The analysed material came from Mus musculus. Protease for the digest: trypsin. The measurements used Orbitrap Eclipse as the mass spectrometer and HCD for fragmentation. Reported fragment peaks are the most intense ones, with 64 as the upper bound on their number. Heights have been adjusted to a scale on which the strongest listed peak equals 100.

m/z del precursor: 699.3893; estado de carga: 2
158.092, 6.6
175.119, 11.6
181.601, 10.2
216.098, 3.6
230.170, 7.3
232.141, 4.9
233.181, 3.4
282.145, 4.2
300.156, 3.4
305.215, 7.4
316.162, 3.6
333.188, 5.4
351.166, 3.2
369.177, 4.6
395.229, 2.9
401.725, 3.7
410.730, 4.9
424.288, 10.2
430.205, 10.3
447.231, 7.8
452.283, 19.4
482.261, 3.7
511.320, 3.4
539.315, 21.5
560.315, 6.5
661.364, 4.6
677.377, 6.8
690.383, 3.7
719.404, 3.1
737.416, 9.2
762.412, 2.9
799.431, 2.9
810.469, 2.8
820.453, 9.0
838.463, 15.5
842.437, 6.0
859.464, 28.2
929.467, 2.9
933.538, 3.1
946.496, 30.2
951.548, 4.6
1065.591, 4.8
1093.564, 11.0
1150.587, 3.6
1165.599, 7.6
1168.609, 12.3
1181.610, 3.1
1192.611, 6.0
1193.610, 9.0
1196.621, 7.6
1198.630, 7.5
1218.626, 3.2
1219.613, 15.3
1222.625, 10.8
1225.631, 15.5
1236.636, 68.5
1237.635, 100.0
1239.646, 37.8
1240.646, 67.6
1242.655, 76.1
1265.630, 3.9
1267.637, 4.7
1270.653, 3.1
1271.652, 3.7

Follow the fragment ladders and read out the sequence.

The neutral mass calculated from the precursor m/z 699.3893 and charge 2+ is 1396.764 Da.

For the y series, read from the C-terminus and start from water plus a proton (19.018):
y1 175.119: +156.101 = R
y2 232.141: +57.022 = G
y3 333.188: +101.047 = T
y4 447.231: +114.043 = N
y5 560.315: +113.084 = L/I
y6 661.364: +101.049 = T
y7 762.412: +101.048 = T
y8 859.464: +97.052 = P
y9 946.496: +87.032 = S
End of the y ladder to MH+: 451.28 = F with the terminal +304.21

Start at 1.007 (a proton) and follow the b series from the N-terminus:
b1 452.283: +451.276 = F with the terminal +304.21
b2 539.315: +87.032 = S
b4 737.416: +198.101 = a mass that would fit P + T
b5 838.463: +101.047 = T
b6 951.548: +113.085 = L/I
b7 1065.591: +114.043 = N
From the last b ion up to MH+ less water: 314.17 = a gap, left open

Peptide matched to the spectrum: [TMTpro]-FSPTTINTGR, computed mass 1396.764 Da. Telling L from I takes more than these masses.

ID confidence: very high
Matched peaks: y1-NH3 158.092; y1 175.119; y2 232.141; internal PTT-H2O 282.145; internal PTT 300.156; whole tag 305.215; y3-NH3 316.162; y3 333.188; a1 424.288; y4-NH3 430.205; y4 447.231; b1 452.283; a2 511.320; b2 539.315; y5 560.315; y6 661.364; p-H2O^2+ 690.383; b4-H2O 719.404; b4 737.416; y7 762.412; a5 810.469; b5-H2O 820.453; b5 838.463; y8-NH3 842.437; y8 859.464; y9-NH3 929.467; b6-H2O 933.538; y9 946.496; b6 951.548; b7 1065.591